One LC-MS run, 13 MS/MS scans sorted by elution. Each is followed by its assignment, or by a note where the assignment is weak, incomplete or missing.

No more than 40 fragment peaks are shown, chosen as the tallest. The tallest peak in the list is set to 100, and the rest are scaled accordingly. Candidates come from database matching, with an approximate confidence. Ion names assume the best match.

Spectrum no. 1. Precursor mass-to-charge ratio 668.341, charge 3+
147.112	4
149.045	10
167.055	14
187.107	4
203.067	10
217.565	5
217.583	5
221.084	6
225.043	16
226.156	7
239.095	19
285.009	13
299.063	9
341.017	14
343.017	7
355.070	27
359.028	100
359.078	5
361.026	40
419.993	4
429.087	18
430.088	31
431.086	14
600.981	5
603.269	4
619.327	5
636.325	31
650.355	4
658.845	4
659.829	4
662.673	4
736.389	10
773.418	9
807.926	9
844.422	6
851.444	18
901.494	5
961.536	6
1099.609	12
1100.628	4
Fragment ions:
851.444	y17^2+
1099.609	y11
203.067	b2
807.926	y16^2+
773.418	y8
147.112	y1
662.673	p-NH3^3+
Interpretation: SDVSGDSKQPTKGNSPVTAK
How sure: 90%
Alternatives: none found
Intensity explained: 13%
Protein: p21-activated protein kinase-interacting protein 1 (Pak1ip1, Q9DCE5)
Taxon: Mus musculus

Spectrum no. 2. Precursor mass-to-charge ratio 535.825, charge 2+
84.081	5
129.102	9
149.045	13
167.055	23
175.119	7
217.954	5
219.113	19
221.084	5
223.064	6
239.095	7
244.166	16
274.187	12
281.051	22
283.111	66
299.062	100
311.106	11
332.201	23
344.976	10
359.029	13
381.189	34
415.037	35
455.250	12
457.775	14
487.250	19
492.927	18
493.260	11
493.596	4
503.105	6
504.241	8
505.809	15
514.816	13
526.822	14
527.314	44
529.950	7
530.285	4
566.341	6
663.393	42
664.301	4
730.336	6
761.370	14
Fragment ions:
527.314	p-NH3^2+
526.822	p-H2O^2+
274.187	y2
175.119	y1
Interpretation: IREIREVR
How sure: 90%
Alternatives: none found
Intensity explained: 11%
Protein: SPRY domain containing 3 (Spryd3, E9Q9B3)
Taxon: Mus musculus

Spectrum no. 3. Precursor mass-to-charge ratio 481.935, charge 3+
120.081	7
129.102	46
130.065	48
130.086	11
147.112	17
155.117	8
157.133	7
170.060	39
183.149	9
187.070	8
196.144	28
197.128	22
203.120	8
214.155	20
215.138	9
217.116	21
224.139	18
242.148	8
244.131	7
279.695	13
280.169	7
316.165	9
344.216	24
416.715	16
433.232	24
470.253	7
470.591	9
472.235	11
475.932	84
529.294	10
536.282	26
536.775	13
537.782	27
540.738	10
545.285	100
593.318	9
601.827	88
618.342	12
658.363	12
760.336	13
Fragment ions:
545.285	y9^2+
601.827	y10^2+
475.932	p-H2O^3+
129.102	y1-H2O
536.282	y9-H2O^2+
344.216	y5^2+
214.155	a2
224.139	b2-H2O
147.112	y1
536.775	y9-NH3^2+
279.695	y4^2+
658.363	y11^2+
130.086	y1-NH3
593.318	y10-NH3^2+
187.070	int AD
242.148	b2
Interpretation: QLIESADEVRRK
How sure: 99%
Alternatives: none found
Intensity explained: 58%
Protein: Transcription initiation factor TFIID subunit 1 (Taf1, Q80UV9)
Taxon: Mus musculus

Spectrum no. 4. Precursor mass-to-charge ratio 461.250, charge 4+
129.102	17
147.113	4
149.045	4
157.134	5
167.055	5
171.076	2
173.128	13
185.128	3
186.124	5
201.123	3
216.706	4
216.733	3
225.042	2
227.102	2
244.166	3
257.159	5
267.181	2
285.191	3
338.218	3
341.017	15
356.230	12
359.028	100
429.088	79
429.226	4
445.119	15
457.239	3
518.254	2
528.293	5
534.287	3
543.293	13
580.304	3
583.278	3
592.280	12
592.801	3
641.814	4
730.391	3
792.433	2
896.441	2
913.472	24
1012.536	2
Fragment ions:
129.102	y1-H2O
528.293	y15^3+
147.113	y1
730.391	y7
171.076	b2-H2O
Interpretation: TSAPEVKGDVKGPQMAVK
How sure: 60%
Alternatives: none found

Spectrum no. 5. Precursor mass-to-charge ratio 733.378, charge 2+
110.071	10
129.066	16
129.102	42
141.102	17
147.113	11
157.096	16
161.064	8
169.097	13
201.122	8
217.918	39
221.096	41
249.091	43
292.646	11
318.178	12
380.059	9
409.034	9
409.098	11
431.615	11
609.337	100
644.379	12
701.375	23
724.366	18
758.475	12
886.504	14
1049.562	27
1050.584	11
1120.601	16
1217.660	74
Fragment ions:
609.337	y11^2+
1217.660	y11
249.091	b2
129.102	y1-H2O
221.096	a2
1049.562	y9
701.375	p-CH4SO^2+
724.366	p-H2O^2+
141.102	int PA-CO
1120.601	y10
157.096	int VG
886.504	y8
169.097	int PA
318.178	y3
644.379	y6
147.113	y1
Interpretation: M[Oxidation]TPAYEIRAVGNK
How sure: 99%
Alternatives: none found
Intensity explained: 75%
Protein: ATP-dependent RNA helicase A (Dhx9, O70133)
Taxon: Mus musculus

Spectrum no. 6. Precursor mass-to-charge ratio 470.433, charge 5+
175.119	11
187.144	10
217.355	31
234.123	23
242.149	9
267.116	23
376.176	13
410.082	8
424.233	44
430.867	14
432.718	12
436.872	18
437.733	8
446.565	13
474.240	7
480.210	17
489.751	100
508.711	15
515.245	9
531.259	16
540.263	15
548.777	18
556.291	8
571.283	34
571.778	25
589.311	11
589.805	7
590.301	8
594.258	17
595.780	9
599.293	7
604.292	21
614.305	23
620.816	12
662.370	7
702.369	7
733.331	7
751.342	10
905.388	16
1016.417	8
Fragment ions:
489.751	y8^2+
424.233	y7^2+
571.283	y9^2+
604.292	b10^2+
531.259	b9-H2O^2+
540.263	b9^2+
376.176	b6^2+
432.718	b7^2+
175.119	y1
751.342	b6
595.780	b10-NH3^2+
702.369	y6-NH3
733.331	b6-H2O
474.240	b8-H2O^2+
Interpretation: EERQAHLTNQYMQRMASVR
How sure: 90%
Alternatives: none found
Intensity explained: 46%
Protein: Polyadenylate-binding protein 1 (Pabpc1, P29341)
Taxon: Mus musculus

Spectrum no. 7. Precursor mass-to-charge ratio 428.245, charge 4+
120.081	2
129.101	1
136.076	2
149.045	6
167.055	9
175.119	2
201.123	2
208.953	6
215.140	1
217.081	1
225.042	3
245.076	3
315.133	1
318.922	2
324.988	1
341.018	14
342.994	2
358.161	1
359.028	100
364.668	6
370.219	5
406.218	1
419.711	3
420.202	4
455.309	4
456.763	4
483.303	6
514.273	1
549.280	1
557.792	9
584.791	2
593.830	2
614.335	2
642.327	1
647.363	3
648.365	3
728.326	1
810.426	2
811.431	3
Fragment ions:
557.792	y9^2+
483.303	b4
370.219	b3
455.309	a4
456.763	y7^2+
614.335	y10^2+
120.081	b2-NH3^2+
175.119	y1
514.273	y8^2+
549.280	y9-NH3^2+
Interpretation: RVNILSDMHLRSIR
How sure: 90%
Alternatives: none found
Intensity explained: 16%
Protein: RNA-binding protein FXR1 (Fxr1, Q61584)
Taxon: Mus musculus

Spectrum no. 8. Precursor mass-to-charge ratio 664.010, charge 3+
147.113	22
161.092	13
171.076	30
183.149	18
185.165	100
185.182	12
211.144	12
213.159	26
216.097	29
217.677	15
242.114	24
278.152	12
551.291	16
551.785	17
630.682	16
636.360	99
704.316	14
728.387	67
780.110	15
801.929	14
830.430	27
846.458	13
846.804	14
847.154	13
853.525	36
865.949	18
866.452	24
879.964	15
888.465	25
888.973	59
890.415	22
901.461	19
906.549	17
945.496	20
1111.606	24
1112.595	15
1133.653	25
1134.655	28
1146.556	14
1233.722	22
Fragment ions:
728.387	y14^2+
171.076	b2-H2O
830.430	y16^2+
242.114	b3-H2O
866.452	y17^2+ 13C
147.113	y1
901.461	y18^2+
865.949	y17^2+
801.929	y15^2+
1146.556	y11
161.092	a2
278.152	y2
Interpretation: TSAAGFPLVAAQRNEAGAMK
How sure: 90%
Alternatives: none found
Intensity explained: 28%
Protein: Zinc finger CCCH-type antiviral protein 1 (Zc3hav1, Q3UPF5)
Taxon: Mus musculus

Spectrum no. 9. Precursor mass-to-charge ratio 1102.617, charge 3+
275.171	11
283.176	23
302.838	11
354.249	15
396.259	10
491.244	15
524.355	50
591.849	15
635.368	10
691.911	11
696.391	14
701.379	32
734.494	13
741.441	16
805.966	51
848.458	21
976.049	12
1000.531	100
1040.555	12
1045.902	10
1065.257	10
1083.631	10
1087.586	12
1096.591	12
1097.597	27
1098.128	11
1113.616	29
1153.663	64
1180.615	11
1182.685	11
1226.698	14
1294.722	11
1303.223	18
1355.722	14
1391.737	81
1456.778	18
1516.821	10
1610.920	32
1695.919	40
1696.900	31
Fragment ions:
1000.531	y9
1391.737	y25^2+
1153.663	b21^2+
805.966	b15^2+
524.355	b5
1695.919	y15
701.379	y6
1610.920	b15
1113.616	y10
283.176	int GPK
848.458	y15^2+
1303.223	b24^2+
741.441	b14^2+
491.244	y4
354.249	int PKK
591.849	b11^2+
1226.698	y11
696.391	int PKDEIL
1355.722	y12
734.494	b7
976.049	b18^2+
1096.591	y10-NH3
1294.722	b24-NH3^2+
691.911	b13^2+
275.171	y2
1182.685	b11
1083.631	b10
635.368	b12^2+
396.259	b4
Interpretation: IGPKKPLPDHVSIVEPKDEILPTTPISEQK
How sure: 99%
Alternatives: none found
Intensity explained: 82%
Protein: Small ribosomal subunit protein uS3 (Rps3, P62908)
Taxon: Mus musculus

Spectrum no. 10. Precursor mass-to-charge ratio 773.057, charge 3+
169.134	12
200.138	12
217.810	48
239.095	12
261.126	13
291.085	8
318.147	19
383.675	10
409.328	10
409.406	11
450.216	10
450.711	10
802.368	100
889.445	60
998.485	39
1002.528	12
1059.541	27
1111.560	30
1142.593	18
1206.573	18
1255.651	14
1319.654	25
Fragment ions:
802.368	b7
889.445	y8
998.485	b9
1111.560	b10
1059.541	y10
1319.654	y12
318.147	int IM[Oxidation]G
1206.573	y11
1142.593	y11-CH4SO
261.126	int IM[Oxidation]
1002.528	y9
450.216	b8^2+
Interpretation: [Acetyl]-STARTENPVIM[Oxidation]GLSSQNGQLR
How sure: 90%
Alternatives: none found
Intensity explained: 72%
Protein: Probable ATP-dependent RNA helicase DDX6 (Ddx6, P54823)
Taxon: Mus musculus

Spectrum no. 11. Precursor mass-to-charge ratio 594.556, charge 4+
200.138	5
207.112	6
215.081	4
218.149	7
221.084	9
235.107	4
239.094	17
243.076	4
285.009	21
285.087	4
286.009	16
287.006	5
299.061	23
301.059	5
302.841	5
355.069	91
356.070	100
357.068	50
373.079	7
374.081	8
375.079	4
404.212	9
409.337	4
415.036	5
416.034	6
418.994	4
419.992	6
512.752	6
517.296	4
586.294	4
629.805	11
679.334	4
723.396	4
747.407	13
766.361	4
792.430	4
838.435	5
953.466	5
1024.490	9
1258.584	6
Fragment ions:
747.407	b7
629.805	y11^2+
1024.490	y9
1258.584	y11
512.752	y9^2+
953.466	y8
838.435	y7
679.334	y12^2+
766.361	y14^2+
723.396	y6
586.294	y10^2+
Interpretation: LGSRLYGPSSVSFADDFVRSSK
How sure: 90%
Alternatives: none found
Intensity explained: 14%
Protein: Serpin H1 (Serpinh1, P19324)
Taxon: Mus musculus

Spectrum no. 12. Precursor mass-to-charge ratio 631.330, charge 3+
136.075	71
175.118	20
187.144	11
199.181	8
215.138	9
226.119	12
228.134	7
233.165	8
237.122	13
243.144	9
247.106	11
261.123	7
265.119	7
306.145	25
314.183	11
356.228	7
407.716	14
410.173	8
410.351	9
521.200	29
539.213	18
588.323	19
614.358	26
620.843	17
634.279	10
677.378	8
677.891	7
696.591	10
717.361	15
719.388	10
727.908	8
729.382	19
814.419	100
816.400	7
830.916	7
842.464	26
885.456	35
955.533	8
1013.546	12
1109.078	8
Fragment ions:
814.419	y6
136.075	imm. Y
885.456	y7
521.200	b4-H2O
175.118	y1
588.323	y4
539.213	b4
620.843	y10^2+
717.361	y5
407.716	y6^2+
237.122	int YT-CO
1013.546	y8
187.144	int TL-CO
247.106	a2
314.183	int NKA
719.388	y12-NH3^2+
215.138	int TL
243.144	int NK
727.908	y12^2+
410.173	a3
677.378	y11^2+
356.228	int LNK
228.134	int LN
265.119	int YT
Interpretation: [Gln->pyro-Glu]-QYYTLLNKAPEYLHR
How sure: 99%
Alternatives: none found
Intensity explained: 70%
Protein: Ras GTPase-activating protein-binding protein 2 (G3bp2, P97379)
Taxon: Mus musculus

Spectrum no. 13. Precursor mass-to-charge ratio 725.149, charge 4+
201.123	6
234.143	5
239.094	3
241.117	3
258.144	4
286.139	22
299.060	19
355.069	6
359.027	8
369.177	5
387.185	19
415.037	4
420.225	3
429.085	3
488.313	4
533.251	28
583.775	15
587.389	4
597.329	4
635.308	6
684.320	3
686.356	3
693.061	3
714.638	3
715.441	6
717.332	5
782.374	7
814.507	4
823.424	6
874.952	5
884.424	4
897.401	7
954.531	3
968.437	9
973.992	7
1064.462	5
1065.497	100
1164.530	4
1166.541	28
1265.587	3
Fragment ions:
973.992	b18^2+
715.441	y6
823.424	b7
874.952	b16^2+
814.507	y7
587.389	y5
597.329	b5
488.313	y4
Interpretation: [Acetyl]-ALVRDPEPAAGSSRWLPTHVQVTVLR
How sure: 90%
Alternatives: none found
Intensity explained: 10%
Protein: Rab11 family-interacting protein 5 (Rab11fip5, Q8R361)
Taxon: Mus musculus

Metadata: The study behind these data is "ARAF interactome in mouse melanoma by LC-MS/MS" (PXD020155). organism=Mus musculus. The study asks which proteins bind ARAF in NRAS-mutated mouse melanoma cells. Endogenous ARAF was immunoprecipitated from ARAF-only cells (BRAF and CRAF double knockout, 5 replicates) and from control cells with shRNA knockdown of ARAF (4 replicates). The immune complexes were compared by label-free quantitative LC-MS/MS. The sample: strain: NRAS-mutated mouse melanoma cells; material: cultured melanoma cells; medium: HAM F-12 with 10% fetal bovine serum; extract: anti-ARAF immunoprecipitation, on-bead tryptic digest. Enzymatic digestion was performed using trypsin. The measurements used Q Exactive HF-X as the mass spectrometer and HCD for fragmentation.